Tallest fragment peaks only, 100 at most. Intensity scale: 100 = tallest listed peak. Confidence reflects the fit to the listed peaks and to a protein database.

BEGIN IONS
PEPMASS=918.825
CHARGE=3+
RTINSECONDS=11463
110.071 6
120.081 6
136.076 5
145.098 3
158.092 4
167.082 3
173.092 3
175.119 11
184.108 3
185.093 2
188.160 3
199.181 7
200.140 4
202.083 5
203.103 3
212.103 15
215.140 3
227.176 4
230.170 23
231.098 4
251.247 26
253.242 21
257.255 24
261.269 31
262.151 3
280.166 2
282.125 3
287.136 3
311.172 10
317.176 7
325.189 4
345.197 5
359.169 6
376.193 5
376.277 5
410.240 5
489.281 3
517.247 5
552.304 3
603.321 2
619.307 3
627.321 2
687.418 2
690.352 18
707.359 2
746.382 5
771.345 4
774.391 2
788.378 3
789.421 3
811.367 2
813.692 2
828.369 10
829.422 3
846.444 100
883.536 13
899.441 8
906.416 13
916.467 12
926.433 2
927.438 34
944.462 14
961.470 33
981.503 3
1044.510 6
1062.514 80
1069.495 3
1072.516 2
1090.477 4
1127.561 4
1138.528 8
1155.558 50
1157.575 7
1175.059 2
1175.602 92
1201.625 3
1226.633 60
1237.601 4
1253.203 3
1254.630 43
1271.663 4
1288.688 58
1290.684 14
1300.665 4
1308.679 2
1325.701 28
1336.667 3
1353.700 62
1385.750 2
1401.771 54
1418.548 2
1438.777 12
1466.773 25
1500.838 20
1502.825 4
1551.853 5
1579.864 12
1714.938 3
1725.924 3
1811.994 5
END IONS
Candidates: {"(tmt)-N(deam)GDRDGVPNVVIILTDGVSNINSR": "50%", "(tmt)-N(deam)GDRDGVPNVVLILTDGVSNINSR": "50%"}
These differ only by I and L, which have the same mass.
Labelled peaks (top candidate): y1 (175.119); y2 (262.151); y3 (376.193); y4 (489.281); y5 (603.321); y6 (690.352); y7 (789.421); y8 (846.444); y9 (961.470); y10 (1062.514); y11 (1175.602); y12 (1288.688); y13 (1401.771); y14 (1500.838); b1 (345.197); b3 (517.247); b5 (788.378); b7 (944.462); b9 (1155.558); b10 (1254.630); b11 (1353.700); b12 (1466.773); b13 (1579.864); b23 2+ (1290.684); y1-NH3 (158.092); y3-NH3 (359.169); y8-NH3 (829.422); y10-H2O (1044.510); y12-NH3 (1271.663); b5-NH3 (771.345); b6-NH3 (828.369); b7-NH3 (927.438); b9-NH3 (1138.528); b10-NH3 (1237.601); b10-NH3 2+ (619.307); b11-NH3 (1336.667); a7 (916.467); a9 (1127.561); a10 (1226.633); a11 (1325.701); a12 (1438.777); internal-PN-CO (184.108); internal-II-CO (199.181); internal-SN (202.083); internal-PN (212.103); internal-LT (215.140); internal-II (227.176); internal-VPN (311.172); internal-VPNV (410.240); whole tag (230.170)

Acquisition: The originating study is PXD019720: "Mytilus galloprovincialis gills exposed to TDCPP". Organism of origin: Mytilus galloprovincialis. Sample details: run type: fraction series; material: gills; mixed conditions: control, solvent control (acetone) and TDCPP 10 µg/L at 7 and 28 days; extract: high pH reversed-phase peptide fraction; fraction: fraction 5. Digested with trypsin. MS used: LTQ Orbitrap Elite.